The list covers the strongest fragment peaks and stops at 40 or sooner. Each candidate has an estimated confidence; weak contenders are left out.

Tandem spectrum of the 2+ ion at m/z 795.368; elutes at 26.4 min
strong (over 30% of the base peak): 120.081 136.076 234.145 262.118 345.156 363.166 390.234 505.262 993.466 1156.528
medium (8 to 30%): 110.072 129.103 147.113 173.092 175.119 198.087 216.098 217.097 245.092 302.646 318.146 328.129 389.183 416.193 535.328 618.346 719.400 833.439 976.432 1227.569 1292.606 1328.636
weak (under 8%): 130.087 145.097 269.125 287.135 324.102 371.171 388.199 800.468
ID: FNTAYC[Carbamidomethyl]NTIDGVSK [near certain, 99%]
Molecular formula: C68H104N18O24S
Monoisotopic mass: 1588.7192 Da
Matched intensity: 83%
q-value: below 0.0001
Organism: Echinococcus multilocularis
Precursor neutral mass: 1588.721 Da
Ions assigned:
120.081	imm. F
129.103	y1-H2O
130.087	y1-NH3
136.076	imm. Y
145.097	internal TA-CO
147.113	y1
173.092	internal TA
198.087	internal NT-H2O
216.098	internal NT
234.145	y2
245.092	b2-NH3
262.118	b2
269.125	internal NTA-H2O
287.135	internal NTA
324.102	internal YC[Carbamidomethyl]
345.156	b3-H2O
363.166	b3
390.234	y4
416.193	b4-H2O
505.262	y5
618.346	y6
719.400	y7
833.439	y8
976.432	y9-NH3
993.466	y9
1156.528	y10
1227.569	y11

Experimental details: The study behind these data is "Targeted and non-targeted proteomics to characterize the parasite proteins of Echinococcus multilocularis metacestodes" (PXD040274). Biological source: Echinococcus multilocularis. Recorded for this sample: material: metacestode vesicle tissue; method: nanoLC C18, Q Exactive, data-dependent label-free. Protein digestion was performed with trypsin. For these spectra the fragmentation method was HCD.